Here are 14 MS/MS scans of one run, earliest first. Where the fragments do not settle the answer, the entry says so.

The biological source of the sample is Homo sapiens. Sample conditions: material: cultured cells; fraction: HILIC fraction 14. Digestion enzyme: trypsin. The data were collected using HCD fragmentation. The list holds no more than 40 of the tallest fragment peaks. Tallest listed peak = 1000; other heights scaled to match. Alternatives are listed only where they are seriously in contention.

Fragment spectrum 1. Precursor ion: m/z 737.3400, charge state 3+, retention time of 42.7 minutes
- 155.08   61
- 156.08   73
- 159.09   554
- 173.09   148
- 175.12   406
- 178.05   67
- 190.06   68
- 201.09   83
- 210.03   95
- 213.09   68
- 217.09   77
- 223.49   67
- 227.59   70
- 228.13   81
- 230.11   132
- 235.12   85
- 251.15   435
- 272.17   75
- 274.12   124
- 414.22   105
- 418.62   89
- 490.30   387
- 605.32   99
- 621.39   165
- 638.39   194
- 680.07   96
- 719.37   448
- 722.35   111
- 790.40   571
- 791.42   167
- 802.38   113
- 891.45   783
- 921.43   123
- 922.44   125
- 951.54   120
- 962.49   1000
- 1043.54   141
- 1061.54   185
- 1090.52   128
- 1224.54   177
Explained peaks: 175.12 (y1), 490.30 (y4), 605.32 (y5), 719.37 (y6), 790.40 (y7), 891.45 (y8), 962.49 (y9), 1061.54 (y10), 274.12 (b2), 1043.54 (y10-H2O), 155.08 (internal-AT-H2O), 173.09 (internal-AT), 228.13 (internal-QV), 230.11 (internal-TQ), 235.12 (internal-PH), 159.09 (immonium W)
Top candidate: WSPHHN(deam)C(cam)TQVATANDTTLR (tentative, 60%); alternatively WSPHHNC(cam)TQ(deam)VATANDTTLR (doubtful, 35%)
The site of the modification is ambiguous.
Measured neutral mass: 2208.998 Da

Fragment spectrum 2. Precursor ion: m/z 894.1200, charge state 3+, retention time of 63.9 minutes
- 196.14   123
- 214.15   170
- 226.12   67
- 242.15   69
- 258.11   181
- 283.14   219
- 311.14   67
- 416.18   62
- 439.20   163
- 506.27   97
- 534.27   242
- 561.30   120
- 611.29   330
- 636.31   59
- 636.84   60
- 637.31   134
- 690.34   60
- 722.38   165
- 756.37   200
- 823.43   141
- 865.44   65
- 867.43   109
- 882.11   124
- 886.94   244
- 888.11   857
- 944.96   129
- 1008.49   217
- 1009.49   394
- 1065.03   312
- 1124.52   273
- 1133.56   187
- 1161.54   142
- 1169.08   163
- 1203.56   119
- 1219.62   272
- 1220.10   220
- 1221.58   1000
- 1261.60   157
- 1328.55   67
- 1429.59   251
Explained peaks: 561.30 (y5), 690.34 (y6), 1161.54 (y10), 886.94 (y15++), 1008.49 (y17++), 1065.03 (y18++), 1133.56 (y19++), 1169.08 (y20++), 1219.62 (y21++), 242.15 (b2), 534.27 (b5-NH3), 214.15 (a2), 888.11 (parent-NH3+++), 416.18 (internal-QEAS)
Top candidate: QLTAHLQDVNRELTNQQEASVER with an M+1 precursor (fairly confident, 90%)
Modifications: none | Explained intensity: 39% | Cleavages seen: 9 of 22 | Measured neutral mass: 2679.338 Da (M+1 peak) | Order taken from the database: Q1-L2, Q7-D8, V9-L13, T14-Q17, A19-R23

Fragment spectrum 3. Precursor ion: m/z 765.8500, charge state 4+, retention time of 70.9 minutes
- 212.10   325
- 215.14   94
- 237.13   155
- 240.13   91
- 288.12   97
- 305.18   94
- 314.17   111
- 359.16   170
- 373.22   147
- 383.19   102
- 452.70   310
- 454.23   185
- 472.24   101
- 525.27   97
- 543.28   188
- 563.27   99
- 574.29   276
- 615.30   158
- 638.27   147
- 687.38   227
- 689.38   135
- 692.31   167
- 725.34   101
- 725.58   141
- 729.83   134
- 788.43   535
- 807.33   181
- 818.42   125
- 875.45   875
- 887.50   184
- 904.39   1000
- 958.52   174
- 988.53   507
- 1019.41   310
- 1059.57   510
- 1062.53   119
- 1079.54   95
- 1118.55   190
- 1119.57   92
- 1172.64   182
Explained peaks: 305.18 (y3), 563.27 (y5), 692.31 (y6), 807.33 (y7), 904.39 (y8), 452.70 (y8++), 1019.41 (y9), 288.12 (internal-ESA)
Top candidate: SGPNTQNEDIEKEVKEEIDPDEEESAK with an M+1 precursor (doubtful, 25%); alternatively SGPN(deam)TQNEDIEKEVKEEIDPDEEESAK (doubtful, 10%); alternatively SGPNTQN(deam)EDIEKEVKEEIDPDEEESAK (doubtful, 10%); alternatively SGPNTQ(deam)NEDIEKEVKEEIDPDEEESAK (doubtful, 10%); alternatively none of these (tentative, 45%)
Measured neutral mass: 3059.371 Da (M+1 peak)

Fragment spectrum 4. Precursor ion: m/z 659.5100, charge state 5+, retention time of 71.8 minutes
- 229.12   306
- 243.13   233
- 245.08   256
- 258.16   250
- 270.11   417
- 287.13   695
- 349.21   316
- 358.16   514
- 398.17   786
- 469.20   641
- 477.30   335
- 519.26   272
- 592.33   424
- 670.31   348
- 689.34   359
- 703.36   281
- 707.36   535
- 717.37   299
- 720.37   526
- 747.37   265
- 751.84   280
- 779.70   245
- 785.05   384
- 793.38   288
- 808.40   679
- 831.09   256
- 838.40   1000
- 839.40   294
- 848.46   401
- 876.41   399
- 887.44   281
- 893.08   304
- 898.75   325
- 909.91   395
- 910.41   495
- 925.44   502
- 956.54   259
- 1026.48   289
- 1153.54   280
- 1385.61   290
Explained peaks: 349.21 (y3), 477.30 (y4), 592.33 (y5), 707.36 (y6), 808.40 (y7), 1026.48 (y9), 1385.61 (y12), 909.91 (y17++), 779.70 (y22+++), 898.75 (y25+++), 270.11 (b3-H2O), 398.17 (b4-H2O), 469.20 (b5-H2O), 287.13 (internal-SAQ), 358.16 (internal-IED), 910.41 (y17++ 13C)
Top candidate: ESAQAIEDLAGFKDPAAGHTEESMTDDKTTK (fairly confident, 90%)
Modifications: none | Precursor error: +2.9 ppm | Explained intensity: 47% | Cleavages seen: 10 of 30 | Measured neutral mass: 3292.514 Da | Order taken from the database: E1-I6, E7-L9, A10-D14, P15-H19, T20-E22, S23-M24, T29-K31

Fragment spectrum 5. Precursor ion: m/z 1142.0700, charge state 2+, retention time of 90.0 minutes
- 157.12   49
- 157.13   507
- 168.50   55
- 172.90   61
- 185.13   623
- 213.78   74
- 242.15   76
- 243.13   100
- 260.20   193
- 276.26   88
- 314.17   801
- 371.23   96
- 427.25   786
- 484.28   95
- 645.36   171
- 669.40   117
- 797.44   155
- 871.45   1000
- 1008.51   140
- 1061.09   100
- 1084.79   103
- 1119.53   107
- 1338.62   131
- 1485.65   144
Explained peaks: 260.20 (y2), 645.36 (y6), 871.45 (y8), 1008.51 (y9), 185.13 (b2), 314.17 (b3), 427.25 (b4), 797.44 (b7), 371.23 (y3-H2O), 157.13 (a2), 242.15 (internal-LQ), 243.13 (internal-IE), 484.28 (internal-ELLQ)
Top candidate: AIELLQEFSDQHPENAAEIK with an M+1 precursor (fairly confident, 90%)
Modifications: none | Explained intensity: 82% | Cleavages seen: 8 of 19 | Measured neutral mass: 2282.125 Da (M+1 peak) | Order taken from the database: A1-I2, L5-E7, F8-Q11, P13-E14, N15-E18, I19-K20

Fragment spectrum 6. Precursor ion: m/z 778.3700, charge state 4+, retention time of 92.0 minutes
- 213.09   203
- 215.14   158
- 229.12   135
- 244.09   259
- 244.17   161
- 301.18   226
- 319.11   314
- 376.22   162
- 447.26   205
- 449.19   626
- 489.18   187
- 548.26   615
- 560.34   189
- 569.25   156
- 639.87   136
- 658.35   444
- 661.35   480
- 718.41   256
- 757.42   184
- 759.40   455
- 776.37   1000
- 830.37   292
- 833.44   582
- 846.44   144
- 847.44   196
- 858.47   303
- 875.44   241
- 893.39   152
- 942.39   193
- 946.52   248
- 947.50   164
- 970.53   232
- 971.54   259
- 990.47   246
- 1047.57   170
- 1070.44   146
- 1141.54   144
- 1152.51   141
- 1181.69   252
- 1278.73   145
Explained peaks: 449.19 (y3), 548.26 (y4), 661.35 (y5), 776.37 (y6), 875.44 (y7), 990.47 (y8), 757.42 (b6)
Top candidate: LKSELWKPEAFSQEFGDQDVDLVNC(cam)R (fairly confident, 90%)
Modifications: carbamidomethylation on C25 | Precursor error: -9.8 ppm | Explained intensity: 31% | Cleavages seen: 7 of 25 | Measured neutral mass: 3109.451 Da | Order taken from the database: L1-W6, K7-Q18, N24-R26

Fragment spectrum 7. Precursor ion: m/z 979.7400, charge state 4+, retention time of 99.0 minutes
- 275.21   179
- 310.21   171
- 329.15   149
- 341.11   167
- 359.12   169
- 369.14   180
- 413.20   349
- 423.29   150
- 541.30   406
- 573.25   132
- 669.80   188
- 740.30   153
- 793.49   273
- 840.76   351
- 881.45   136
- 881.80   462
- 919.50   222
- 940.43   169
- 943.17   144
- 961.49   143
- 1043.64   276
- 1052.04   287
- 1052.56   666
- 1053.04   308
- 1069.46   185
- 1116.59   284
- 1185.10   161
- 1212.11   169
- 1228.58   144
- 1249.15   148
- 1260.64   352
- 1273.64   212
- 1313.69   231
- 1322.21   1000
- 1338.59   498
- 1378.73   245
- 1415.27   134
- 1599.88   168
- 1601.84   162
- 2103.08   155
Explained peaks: 275.21 (y2), 793.49 (y6), 1043.64 (y8), 1599.88 (y14), 2103.08 (y18), 1052.04 (y18++), 1322.21 (y23++), 881.80 (y23+++), 1378.73 (y24++), 919.50 (y24+++), 943.17 (y25+++), 573.25 (b5), 1313.69 (y23-NH3++), 329.15 (internal-QEA), 341.11 (internal-END-H2O), 359.12 (internal-END), 413.20 (internal-PSLD), 541.30 (internal-PSLDK)
Top candidate: TLENDEEQEALPSLDKPGWYSQGNAVHLYELLKK with an M+1 precursor (tentative, 55%); alternatively TLENDEEQ(deam)EALPSLDKPGWYSQGNAVHLYELLKK (doubtful, 30%); alternatively none of these (doubtful, 15%)
The extra dalton could be deamidation or an isotope peak.
Measured neutral mass: 3914.931 Da (M+1 peak)

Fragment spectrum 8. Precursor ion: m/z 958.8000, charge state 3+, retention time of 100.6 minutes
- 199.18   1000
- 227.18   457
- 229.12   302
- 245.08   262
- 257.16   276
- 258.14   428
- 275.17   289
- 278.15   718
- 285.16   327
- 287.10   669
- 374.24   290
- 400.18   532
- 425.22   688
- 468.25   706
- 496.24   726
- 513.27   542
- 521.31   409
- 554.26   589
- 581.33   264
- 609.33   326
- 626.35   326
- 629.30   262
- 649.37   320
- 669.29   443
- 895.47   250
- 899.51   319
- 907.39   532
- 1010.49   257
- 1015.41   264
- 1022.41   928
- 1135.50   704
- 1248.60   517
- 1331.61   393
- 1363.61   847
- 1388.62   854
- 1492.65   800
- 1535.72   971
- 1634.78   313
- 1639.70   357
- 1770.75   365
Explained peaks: 275.17 (y2), 374.24 (y3), 521.31 (y4), 649.37 (y5), 899.51 (y7), 1331.61 (y11), 1535.72 (y13), 1634.78 (y14), 227.18 (b2), 513.27 (b5), 626.35 (b6), 257.16 (y2-H2O), 258.14 (y2-NH3), 496.24 (b5-NH3), 609.33 (b6-NH3), 199.18 (a2), 229.12 (internal-LD), 285.16 (internal-GNL), 287.10 (internal-DGN), 400.18 (internal-LDGN)
Top candidate: LLDGNLLDGQAEVFGSDDDHIQFVQK with an M+1 precursor (leaning, 65%); alternatively LLDGNLLDGQ(deam)AEVFGSDDDHIQFVQK (doubtful, 25%)
The extra dalton could be deamidation or an isotope peak.
Measured neutral mass: 2873.378 Da (M+1 peak)

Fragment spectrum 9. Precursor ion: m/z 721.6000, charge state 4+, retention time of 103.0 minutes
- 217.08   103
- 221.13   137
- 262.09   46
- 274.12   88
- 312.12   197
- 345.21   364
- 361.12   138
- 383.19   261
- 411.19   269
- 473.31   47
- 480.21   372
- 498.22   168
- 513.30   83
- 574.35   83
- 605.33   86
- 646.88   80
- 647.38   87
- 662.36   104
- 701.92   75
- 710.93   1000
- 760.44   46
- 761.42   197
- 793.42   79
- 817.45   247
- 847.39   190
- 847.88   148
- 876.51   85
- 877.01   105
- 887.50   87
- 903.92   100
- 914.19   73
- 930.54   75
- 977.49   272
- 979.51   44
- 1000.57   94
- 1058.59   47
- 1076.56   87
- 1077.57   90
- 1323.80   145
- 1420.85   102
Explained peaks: 345.21 (y3), 473.31 (y4), 574.35 (y5), 760.44 (y6), 817.45 (y7), 930.54 (y8), 1058.59 (y9), 847.39 (y14++), 903.92 (y15++), 605.33 (b5), 662.36 (b6), 761.42 (b7), 977.49 (b9), 1076.56 (b10), 221.13 (a2), 361.12 (internal-C(cam)EA), 1077.57 (b10 13C)
Top candidate: TFKDLGVTDVLC(cam)EAC(cam)DQLGWTKPTK with an M+1 precursor (fairly confident, 85%); alternatively TFKDLGVTDVLC(cam)EAC(cam)DQ(deam)LGWTKPTK (doubtful, 5%)
The extra dalton could be deamidation or an isotope peak.
Modifications: carbamidomethylation on C12 and carbamidomethylation on C15 | Explained intensity: 38% | Cleavages seen: 13 of 24 | Measured neutral mass: 2882.371 Da (M+1 peak) | Order taken from the database: T1-L5, T8-D9, C12-D16, P23-K25

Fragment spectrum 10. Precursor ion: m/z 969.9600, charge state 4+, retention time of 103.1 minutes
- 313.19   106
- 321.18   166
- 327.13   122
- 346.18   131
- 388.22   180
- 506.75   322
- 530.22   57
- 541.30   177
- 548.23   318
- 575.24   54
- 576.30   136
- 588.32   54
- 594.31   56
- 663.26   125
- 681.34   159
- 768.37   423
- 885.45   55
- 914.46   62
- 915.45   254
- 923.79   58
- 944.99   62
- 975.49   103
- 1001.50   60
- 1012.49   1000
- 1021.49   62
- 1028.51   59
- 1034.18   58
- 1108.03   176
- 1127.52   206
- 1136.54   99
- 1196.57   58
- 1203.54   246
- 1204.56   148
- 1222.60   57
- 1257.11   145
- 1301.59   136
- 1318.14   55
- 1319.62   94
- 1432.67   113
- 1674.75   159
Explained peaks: 321.18 (y3), 594.31 (y6), 681.34 (y7), 768.37 (y8), 915.45 (y9), 1012.49 (y10), 506.75 (y10++), 1127.52 (y11), 1301.59 (y13), 1674.75 (y16), 1108.03 (y21++), 1001.50 (y28+++), 327.13 (b3), 575.24 (b5), 1432.67 (b26++), 576.30 (y6-H2O), 313.19 (internal-PSK), 346.18 (internal-PFT), 541.30 (internal-PSKLD), 548.23 (internal-PFTSD), 588.32 (internal-PFTKN), 663.26 (internal-PFESSD)
Top candidate: NDPFTSDPFTKNPSLPSKLDPFESSDPFSSSSVSSK with an M+1 precursor (fairly confident, 85%); alternatively none of these (doubtful, 15%)
Modifications: none | Explained intensity: 73% | Cleavages seen: 13 of 35 | Measured neutral mass: 3875.811 Da (M+1 peak) | Order taken from the database: N1-P3, F4-T5, S6-P8, F9-L15, P16-D20, P21-E23, S31-V33, S34-K36

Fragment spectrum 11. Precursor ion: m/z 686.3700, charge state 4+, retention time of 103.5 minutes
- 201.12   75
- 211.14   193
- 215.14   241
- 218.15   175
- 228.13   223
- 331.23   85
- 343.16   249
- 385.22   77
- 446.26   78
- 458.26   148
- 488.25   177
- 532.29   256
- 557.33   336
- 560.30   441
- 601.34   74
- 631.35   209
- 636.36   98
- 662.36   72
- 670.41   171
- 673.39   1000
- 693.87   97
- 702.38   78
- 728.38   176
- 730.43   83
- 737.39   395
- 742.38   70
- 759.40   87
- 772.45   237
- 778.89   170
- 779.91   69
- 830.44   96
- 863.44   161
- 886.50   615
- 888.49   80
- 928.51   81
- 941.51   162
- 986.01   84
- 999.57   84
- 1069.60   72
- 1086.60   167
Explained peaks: 218.15 (y2), 331.23 (y3), 446.26 (y4), 560.30 (y5), 673.39 (y6), 772.45 (y7), 886.50 (y8), 999.57 (y9), 1086.60 (y10), 215.14 (b2), 458.26 (b4), 557.33 (b5), 670.41 (b6), 778.89 (b14++), 201.12 (y2-NH3), 863.44 (b16-NH3++), 228.13 (internal-LN), 343.16 (internal-LND)
Top candidate: TLKDVLNDSENKAQVSLNVLNDLAK with an M+1 precursor (doubtful, 35%); alternatively TLKDVLNDSEN(deam)KAQVSLNVLNDLAK (doubtful, 20%); alternatively TLKDVLN(deam)DSENKAQVSLNVLNDLAK (doubtful, 15%); alternatively TLKDVLNDSENKAQ(deam)VSLNVLNDLAK (doubtful, 15%)
Measured neutral mass: 2741.451 Da (M+1 peak)

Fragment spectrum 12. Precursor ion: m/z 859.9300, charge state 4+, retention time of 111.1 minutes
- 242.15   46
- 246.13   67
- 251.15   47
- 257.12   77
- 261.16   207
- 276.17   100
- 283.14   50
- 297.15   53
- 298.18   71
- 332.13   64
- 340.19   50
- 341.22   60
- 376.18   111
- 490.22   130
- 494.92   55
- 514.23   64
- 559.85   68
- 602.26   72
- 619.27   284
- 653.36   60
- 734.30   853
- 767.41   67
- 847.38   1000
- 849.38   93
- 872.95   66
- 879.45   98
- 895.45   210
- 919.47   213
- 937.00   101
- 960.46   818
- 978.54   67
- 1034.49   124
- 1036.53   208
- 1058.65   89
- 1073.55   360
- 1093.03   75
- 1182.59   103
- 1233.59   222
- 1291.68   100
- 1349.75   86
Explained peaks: 261.16 (y2), 376.18 (y3), 490.22 (y4), 619.27 (y5), 734.30 (y6), 847.38 (y7), 960.46 (y8), 1073.55 (y9), 1233.59 (y10), 340.19 (b3), 919.47 (b8), 1034.49 (b9), 1036.53 (b18++), 242.15 (internal-QL), 251.15 (internal-HL), 257.12 (internal-QQ), 332.13 (internal-AEM), 341.22 (internal-VQL)
Top candidate: PEINTNHLDKQQVQLLAEMC(cam)ILIDENDNK with an M+1 precursor (fairly confident, 90%)
Modifications: carbamidomethylation on C20 | Explained intensity: 73% | Cleavages seen: 13 of 28 | Measured neutral mass: 3435.691 Da (M+1 peak) | Order taken from the database: P1-I3, N4-L8, K10-E18, N28-K29

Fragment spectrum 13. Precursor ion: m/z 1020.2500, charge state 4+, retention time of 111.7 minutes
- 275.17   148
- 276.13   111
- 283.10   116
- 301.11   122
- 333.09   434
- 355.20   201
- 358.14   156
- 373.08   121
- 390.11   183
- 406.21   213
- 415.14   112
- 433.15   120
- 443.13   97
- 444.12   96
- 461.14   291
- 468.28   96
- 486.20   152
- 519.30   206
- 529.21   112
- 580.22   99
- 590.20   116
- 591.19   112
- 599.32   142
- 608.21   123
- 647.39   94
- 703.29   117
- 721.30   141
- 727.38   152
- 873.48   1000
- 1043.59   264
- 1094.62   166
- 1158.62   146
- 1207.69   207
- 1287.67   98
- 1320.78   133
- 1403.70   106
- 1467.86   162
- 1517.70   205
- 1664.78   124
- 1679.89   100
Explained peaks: 275.17 (y2), 406.21 (y3), 519.30 (y4), 647.39 (y5), 873.48 (y7), 1043.59 (y9), 1158.62 (y10), 1287.67 (y11), 1517.70 (y13), 1664.78 (y14), 333.09 (b3), 390.11 (b4), 461.14 (b5), 608.21 (b6), 721.30 (b7), 443.13 (b5-H2O), 590.20 (b6-H2O), 703.29 (b7-H2O), 433.15 (a5), 580.22 (a6), 276.13 (internal-QF), 301.11 (internal-GDGA), 355.20 (internal-PEK), 358.14 (internal-EPM), 468.28 (internal-LPEK), 486.20 (internal-PMEQ), 599.32 (internal-PEKLM), 727.38 (internal-PEKLMQ)
Top candidate: C(cam)GDGAFLLTTTPRPVIVEPMEQFDDEDGLPEKLMQK with an M+1 precursor (fairly confident, 90%)
Modifications: carbamidomethylation on C1 | Explained intensity: 78% | Cleavages seen: 15 of 35 | Measured neutral mass: 4076.971 Da (M+1 peak) | Order taken from the database: C1-D3, L8-Q22, G28-L29, P30-E31, Q35-K36

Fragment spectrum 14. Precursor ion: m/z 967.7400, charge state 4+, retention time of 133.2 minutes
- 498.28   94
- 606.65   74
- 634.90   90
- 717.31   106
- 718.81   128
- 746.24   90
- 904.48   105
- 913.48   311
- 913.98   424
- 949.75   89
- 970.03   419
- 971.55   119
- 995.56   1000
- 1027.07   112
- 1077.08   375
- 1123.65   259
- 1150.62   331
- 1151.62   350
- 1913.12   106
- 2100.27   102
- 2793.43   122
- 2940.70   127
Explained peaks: 995.56 (y10), 498.28 (y10++), 1123.65 (y11), 913.48 (y18++), 970.03 (y19++), 1077.08 (y21++), 1150.62 (y22++), 904.48 (y18-H2O++), 913.98 (y18++ 13C)
Top candidate: TN(deam)AANIHSGDDWATLFTLLEC(cam)IGSGVKPPAALQATAR (doubtful, 30%); alternatively TNAAN(deam)IHSGDDWATLFTLLEC(cam)IGSGVKPPAALQATAR (doubtful, 25%); alternatively none of these (tentative, 45%)
The site of the modification is ambiguous.
Measured neutral mass: 3866.931 Da